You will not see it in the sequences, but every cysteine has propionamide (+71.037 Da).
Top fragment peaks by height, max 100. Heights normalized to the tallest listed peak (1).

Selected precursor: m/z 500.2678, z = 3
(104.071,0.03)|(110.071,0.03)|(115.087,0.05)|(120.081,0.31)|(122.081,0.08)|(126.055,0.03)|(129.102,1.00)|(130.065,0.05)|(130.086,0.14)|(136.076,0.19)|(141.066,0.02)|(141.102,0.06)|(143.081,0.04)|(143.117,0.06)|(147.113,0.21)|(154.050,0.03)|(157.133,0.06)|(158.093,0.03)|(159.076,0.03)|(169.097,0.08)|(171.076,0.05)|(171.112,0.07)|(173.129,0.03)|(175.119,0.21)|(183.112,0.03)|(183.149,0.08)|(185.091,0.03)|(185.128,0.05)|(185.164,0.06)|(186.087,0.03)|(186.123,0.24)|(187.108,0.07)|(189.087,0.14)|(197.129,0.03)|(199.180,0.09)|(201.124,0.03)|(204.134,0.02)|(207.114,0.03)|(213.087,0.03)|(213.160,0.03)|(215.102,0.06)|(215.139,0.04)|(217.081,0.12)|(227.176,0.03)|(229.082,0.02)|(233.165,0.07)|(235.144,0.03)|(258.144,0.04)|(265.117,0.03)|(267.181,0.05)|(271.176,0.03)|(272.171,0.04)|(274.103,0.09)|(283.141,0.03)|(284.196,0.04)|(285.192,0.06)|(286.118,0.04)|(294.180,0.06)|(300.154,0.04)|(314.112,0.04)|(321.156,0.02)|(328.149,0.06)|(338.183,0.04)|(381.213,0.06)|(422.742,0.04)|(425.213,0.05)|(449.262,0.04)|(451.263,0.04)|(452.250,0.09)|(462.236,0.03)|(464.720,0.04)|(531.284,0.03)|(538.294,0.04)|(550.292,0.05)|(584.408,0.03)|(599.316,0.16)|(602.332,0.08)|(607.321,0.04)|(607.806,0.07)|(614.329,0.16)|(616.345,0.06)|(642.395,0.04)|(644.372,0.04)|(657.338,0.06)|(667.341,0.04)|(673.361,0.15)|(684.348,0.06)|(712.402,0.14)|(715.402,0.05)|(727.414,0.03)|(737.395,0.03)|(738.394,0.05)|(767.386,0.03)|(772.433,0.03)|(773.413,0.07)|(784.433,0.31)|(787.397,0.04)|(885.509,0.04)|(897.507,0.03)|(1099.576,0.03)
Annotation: y(1) +K 147.113 | y(2) +F 294.180 | y(3) +S 381.213 | y(4) +A 452.250 | y(5) +F 599.316 | y(6) +L 712.402 | y(8)^2 +GK 449.262 | y(10) +SD 1099.576 | y(10)^2 550.292 | y(11)^2 +D 607.806 | y(12)^2 +V 657.338 | b(2) +GK 186.123 | b(3) +V 285.192 | b(8) 787.397 | y(1)-H2O 129.102 | y(1)-NH3 130.086 | b(2)-NH3 169.097 | b(3)-H2O 267.181 | Imm-F 120.081
Top candidate: GKVDSDGKLFASFK
ID confidence: 99%
Mods: none
Chemical formula: C68H107N17O21
Calculated mass: 1497.7827 Da
Mass error: -0.8 ppm
Backbone bonds with an ion: 10 of 13

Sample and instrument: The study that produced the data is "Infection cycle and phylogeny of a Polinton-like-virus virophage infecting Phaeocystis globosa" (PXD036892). The sample: method: Q Exactive HF. Digestion: trypsin. Spectra were acquired by HCD fragmentation.